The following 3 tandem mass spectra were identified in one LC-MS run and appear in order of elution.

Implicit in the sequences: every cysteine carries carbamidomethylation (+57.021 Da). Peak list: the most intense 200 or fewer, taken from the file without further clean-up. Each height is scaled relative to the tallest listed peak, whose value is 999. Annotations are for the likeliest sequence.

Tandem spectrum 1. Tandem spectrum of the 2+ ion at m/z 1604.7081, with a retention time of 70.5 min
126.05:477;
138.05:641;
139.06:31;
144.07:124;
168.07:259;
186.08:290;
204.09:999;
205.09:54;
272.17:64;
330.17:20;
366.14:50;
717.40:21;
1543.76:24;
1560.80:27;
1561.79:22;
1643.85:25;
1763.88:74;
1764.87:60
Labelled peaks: 138.05 -> HexNAc fragment, 139.06 -> HexNAc fragment+i, 144.07 -> HexNAc fragment, 168.07 -> HexNAc-2H2O, 186.08 -> HexNAc-H2O, 204.09 -> HexNAc, 205.09 -> HexNAc+i, 272.17 -> y2, 330.17 -> b3, 366.14 -> HexHexNAc, 717.40 -> y6, 1560.80 -> Y0, 1763.88 -> Y1, 1764.87 -> Y1+i
Best match: ITDIENGTFANIPR plus an N-glycan near 1648 Da; its composition is open (prob. 90%)

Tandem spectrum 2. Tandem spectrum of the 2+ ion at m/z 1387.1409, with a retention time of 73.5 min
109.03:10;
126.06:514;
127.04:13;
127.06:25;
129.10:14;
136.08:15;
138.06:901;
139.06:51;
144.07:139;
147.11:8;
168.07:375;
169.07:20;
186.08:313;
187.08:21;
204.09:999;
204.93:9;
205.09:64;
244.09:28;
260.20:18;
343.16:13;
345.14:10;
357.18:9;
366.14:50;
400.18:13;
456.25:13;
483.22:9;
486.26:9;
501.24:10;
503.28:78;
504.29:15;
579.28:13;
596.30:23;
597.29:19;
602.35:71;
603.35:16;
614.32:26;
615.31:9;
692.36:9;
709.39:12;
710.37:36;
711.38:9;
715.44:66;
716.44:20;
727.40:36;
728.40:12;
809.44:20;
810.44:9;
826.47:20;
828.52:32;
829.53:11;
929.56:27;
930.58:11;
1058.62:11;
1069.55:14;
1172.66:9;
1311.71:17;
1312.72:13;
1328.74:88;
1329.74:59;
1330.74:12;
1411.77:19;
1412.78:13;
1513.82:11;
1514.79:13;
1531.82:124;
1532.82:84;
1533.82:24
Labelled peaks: 129.10 -> a2, 138.06 -> HexNAc fragment, 139.06 -> HexNAc fragment+i, 144.07 -> HexNAc fragment, 168.07 -> HexNAc-2H2O, 169.07 -> HexNAc-2H2O+i, 186.08 -> HexNAc-H2O, 187.08 -> HexNAc-H2O+i, 204.09 -> HexNAc, 205.09 -> HexNAc+i, 244.09 -> internal-NE, 260.20 -> y2, 343.16 -> internal-VNE, 345.14 -> internal-NET, 357.18 -> internal-NEL, 366.14 -> HexHexNAc, 400.18 -> b4, 456.25 -> internal-LVNE, 503.28 -> y4, 504.29 -> y4+i, 596.30 -> b6-18, 597.29 -> b6-17, 602.35 -> y5, 603.35 -> y5+i, 614.32 -> b6, 615.31 -> b6+i, 709.39 -> b7-18, 710.37 -> b7-17, 711.38 -> b7-17+i, 715.44 -> y6, 716.44 -> y6+i, 727.40 -> b7, 728.40 -> b7+i, 809.44 -> b8-17, 826.47 -> b8, 828.52 -> y7, 829.53 -> y7+i, 929.56 -> y8, 1058.62 -> y9, 1069.55 -> b10, 1328.74 -> Y0, 1329.74 -> Y0+i, 1330.74 -> Y0+2i, 1531.82 -> Y1, 1532.82 -> Y1+i, 1533.82 -> Y1+2i
Best match: GVNETLLVNELK with an N-glycan of about 1445 Da, composition not settled (prob. 90%)

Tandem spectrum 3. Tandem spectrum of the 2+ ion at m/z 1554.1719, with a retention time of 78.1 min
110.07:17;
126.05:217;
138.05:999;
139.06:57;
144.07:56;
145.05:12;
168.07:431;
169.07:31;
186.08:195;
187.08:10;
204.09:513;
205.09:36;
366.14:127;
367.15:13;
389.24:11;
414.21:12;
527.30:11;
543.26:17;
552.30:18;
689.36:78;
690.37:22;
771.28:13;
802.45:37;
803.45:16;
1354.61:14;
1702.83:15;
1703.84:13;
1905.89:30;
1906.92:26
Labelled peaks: 110.07 -> imm. H, 138.05 -> HexNAc fragment, 139.06 -> HexNAc fragment+i, 144.07 -> HexNAc fragment, 168.07 -> HexNAc-2H2O, 169.07 -> HexNAc-2H2O+i, 186.08 -> HexNAc-H2O, 187.08 -> HexNAc-H2O+i, 204.09 -> HexNAc, 205.09 -> HexNAc+i, 366.14 -> HexHexNAc, 367.15 -> HexHexNAc+i, 389.24 -> y3, 414.21 -> internal-LHY, 527.30 -> internal-ILHY, 543.26 -> internal-HYLE, 552.30 -> y4, 689.36 -> y5, 690.37 -> y5+i, 771.28 -> b7-17, 802.45 -> y6, 803.45 -> y6+i, 1702.83 -> Y0, 1703.84 -> Y0+i, 1905.89 -> Y1
Best match: DNATQEEILHYLEK carrying about 1404 Da of N-glycan of unsettled composition, taking the precursor as the M+1 isotope peak (prob. 90%)

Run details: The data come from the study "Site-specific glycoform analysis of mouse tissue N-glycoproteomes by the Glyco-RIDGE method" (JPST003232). This sample is of Mus musculus origin. Proteolysis: trypsin. The measurements were made on LTQ Orbitrap Velos.